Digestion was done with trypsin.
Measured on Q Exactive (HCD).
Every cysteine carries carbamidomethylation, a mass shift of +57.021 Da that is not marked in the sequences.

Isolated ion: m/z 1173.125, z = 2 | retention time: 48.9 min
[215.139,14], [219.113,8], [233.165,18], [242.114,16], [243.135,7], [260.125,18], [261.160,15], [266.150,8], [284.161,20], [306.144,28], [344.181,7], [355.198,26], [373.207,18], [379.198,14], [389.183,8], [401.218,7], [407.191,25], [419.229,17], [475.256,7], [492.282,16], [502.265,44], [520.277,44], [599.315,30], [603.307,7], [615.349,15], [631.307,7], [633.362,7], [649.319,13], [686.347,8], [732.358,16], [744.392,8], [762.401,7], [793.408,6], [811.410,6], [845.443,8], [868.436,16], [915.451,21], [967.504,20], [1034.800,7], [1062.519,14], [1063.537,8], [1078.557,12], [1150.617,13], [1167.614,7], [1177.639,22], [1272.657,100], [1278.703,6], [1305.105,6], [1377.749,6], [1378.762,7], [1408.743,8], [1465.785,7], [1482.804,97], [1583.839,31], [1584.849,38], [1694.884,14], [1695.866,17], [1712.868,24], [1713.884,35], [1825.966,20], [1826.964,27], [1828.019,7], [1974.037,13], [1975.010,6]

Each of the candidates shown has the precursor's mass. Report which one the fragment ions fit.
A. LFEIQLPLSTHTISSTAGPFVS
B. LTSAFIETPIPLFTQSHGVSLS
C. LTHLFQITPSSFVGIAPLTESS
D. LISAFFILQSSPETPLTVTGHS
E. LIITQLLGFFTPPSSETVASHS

Candidate B. Matching the b and y ions to the spectrum gives 1 for A, 14 for B, 1 for C, 0 for D and 0 for E.

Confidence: confident, 99%
Explained peaks: 599.315 y6+ | 686.347 y7+ | 915.451 y9+ | 1062.519 y10+ | 1272.657 y12+ | 1482.804 y14+ | 1583.839 y15+ | 1712.868 y16+ | 1825.966 y17+ | 215.139 b2+ | 373.207 b4+ | 520.277 b5+ | 633.362 b6+ | 762.401 b7+ | 1694.884 y16-H2O+ | 1695.866 y16-NH3+ | 284.161 b3-H2O+ | 355.198 b4-H2O+ | 502.265 b5-H2O+ | 615.349 b6-H2O+ | 744.392 b7-H2O+ | 845.443 b8-H2O+ | 492.282 a5+ | 219.113 AF internal | 233.165 FI-CO internal | 242.114 TSA-H2O internal | 243.135 IE internal | 260.125 TSA internal | 261.160 FI internal | 306.144 SAF internal | 344.181 IET internal | 407.191 TSAF internal | 419.229 SAFI internal | 1584.849 y15+ isotope | 1713.884 y16+ isotope | 1826.964 y17+ isotope